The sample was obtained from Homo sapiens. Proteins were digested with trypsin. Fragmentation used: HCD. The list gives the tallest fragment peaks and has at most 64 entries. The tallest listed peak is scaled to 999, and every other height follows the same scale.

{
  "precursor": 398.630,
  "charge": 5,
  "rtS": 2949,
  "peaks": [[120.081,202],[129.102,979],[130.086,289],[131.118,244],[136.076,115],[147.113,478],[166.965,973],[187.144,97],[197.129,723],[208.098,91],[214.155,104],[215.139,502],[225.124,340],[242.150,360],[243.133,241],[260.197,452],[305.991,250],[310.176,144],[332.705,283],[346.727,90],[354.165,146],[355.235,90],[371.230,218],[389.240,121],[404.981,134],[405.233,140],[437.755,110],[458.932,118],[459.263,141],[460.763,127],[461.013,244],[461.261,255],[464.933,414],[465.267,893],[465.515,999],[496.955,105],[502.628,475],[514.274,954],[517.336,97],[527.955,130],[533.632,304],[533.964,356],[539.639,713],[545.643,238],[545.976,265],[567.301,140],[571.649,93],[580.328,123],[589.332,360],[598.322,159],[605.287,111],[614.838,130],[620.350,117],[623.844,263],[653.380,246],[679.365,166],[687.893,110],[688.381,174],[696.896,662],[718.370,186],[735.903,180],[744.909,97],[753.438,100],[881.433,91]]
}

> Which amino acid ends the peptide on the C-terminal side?
Lysine [K].

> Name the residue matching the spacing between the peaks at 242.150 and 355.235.
The interval measures 113.085 and matches leucine or isoleucine (L/I), residue mass 113.084.

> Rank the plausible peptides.
* LQLELSKVREEFKELK: high

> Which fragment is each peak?
120.081  immonium F
129.102  y1-H2O
130.086  y1-NH3
147.113  y1
214.155  a2
225.124  b2-NH3
242.150  b2
260.197  y2
332.705  y5(2+)
355.235  b3
371.230  y3-H2O
389.240  y3
464.933  y11(3+)
502.628  y12(3+)
517.336  y4
545.643  y13(3+)
545.976  y13(3+) 13C
589.332  y9(2+)
653.380  y10(2+)
687.893  y11-H2O(2+)
688.381  y11-NH3(2+)
696.896  y11(2+)
753.438  y12(2+)

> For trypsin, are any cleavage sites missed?
3, namely after K7, R9 and K13.